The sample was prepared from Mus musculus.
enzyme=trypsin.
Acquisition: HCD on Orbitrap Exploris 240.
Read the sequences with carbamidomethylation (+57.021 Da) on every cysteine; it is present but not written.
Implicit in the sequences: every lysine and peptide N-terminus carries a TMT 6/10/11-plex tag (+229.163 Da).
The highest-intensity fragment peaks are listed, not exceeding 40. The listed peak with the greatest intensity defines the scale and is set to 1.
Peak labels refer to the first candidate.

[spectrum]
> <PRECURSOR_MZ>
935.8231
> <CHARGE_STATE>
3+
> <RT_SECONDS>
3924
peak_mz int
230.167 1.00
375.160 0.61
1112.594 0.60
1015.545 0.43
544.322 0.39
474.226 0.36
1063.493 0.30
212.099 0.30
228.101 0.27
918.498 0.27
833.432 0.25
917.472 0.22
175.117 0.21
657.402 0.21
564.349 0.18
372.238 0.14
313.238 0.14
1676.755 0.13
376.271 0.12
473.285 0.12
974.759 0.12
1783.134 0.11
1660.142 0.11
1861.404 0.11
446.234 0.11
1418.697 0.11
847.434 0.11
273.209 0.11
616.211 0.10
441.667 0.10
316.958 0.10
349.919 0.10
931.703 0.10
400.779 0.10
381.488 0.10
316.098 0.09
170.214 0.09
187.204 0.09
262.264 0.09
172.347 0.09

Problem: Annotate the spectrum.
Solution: y1 +K at 376.271 | y3 +ST at 564.349 | y6 +PQE at 918.498 | y7 +P at 1015.545 | y8 +P at 1112.594 | b2 +AA at 372.238 | b3 +T at 473.285 | b4 +A at 544.322 | b5 +I at 657.402 | b8 +MCD at 1063.493 | b11^2 +LCK at 847.434 | a1 at 273.209 | cleaved tag at 230.167

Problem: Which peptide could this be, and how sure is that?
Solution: AATAIMCDLCKPPPQESTK
Estimated probability: 0.99

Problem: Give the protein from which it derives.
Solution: E3 ubiquitin-protein ligase Trim36 (Trim36, Q80WG7), residues 151 to 169.

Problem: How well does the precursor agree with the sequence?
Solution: Computed m/z 935.8354, giving -13.1 ppm error.

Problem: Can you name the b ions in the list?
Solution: b2, b3, b4, b5, b8 and b11.